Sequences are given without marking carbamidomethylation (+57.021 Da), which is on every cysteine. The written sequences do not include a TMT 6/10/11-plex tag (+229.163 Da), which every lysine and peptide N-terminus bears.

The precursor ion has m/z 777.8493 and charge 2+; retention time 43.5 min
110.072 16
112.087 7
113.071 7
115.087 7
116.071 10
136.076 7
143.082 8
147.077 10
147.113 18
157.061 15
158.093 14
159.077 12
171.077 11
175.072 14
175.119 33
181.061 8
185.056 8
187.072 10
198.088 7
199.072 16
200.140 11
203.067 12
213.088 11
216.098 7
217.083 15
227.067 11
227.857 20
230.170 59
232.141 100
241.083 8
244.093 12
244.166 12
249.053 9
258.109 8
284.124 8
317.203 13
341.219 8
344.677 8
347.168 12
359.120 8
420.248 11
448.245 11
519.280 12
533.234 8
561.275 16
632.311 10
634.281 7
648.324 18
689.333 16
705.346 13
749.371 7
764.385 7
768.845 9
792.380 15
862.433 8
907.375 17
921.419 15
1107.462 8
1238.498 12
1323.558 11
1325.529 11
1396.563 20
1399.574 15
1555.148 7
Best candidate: SMAEGSETGEDGR
Probability: 99%
Lower-ranked matches: none close
Calculated mass: 1553.6831 Da | Intensity explained: 49% | Bonds covered: 11 of 12 | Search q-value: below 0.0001 | From protein: Ubiquinol-cytochrome c reductase complex assembly factor 1 (Uqcc1, Q9VRZ7) | Position in protein: 132-144 | Species: Drosophila melanogaster | Observed mass: 1553.684 Da | Residues whose order the peaks leave open: G9-E10
Peak labels: [(112.087, "immonium R-17"), (158.093, "y1-17"), (175.119, "y1"), (230.170, "intact tag"), (232.141, "y2"), (258.109, "int AEG"), (317.203, "b1"), (347.168, "y3"), (359.120, "int GEDG"), (420.248, "a2"), (448.245, "b2"), (519.280, "b3"), (533.234, "y5"), (634.281, "y6"), (648.324, "b4"), (705.346, "b5"), (764.385, "a6"), (768.845, "precursor-18^2"), (792.380, "b6"), (907.375, "y9"), (921.419, "b7"), (1107.462, "y11"), (1238.498, "y12"), (1323.558, "b11")]

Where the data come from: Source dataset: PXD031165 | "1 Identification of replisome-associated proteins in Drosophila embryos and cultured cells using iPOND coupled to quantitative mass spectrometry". Sample from Drosophila melanogaster. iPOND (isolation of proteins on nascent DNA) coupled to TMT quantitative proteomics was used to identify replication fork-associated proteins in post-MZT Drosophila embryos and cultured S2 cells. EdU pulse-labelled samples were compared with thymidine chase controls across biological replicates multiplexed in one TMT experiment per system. Sample conditions: extract: iPOND streptavidin pull-down of EdU-labelled nascent chromatin; multiplexed conditions: EdU pulse and thymidine chase replicates. The protease here was trypsin. Ion dissociation was performed by HCD.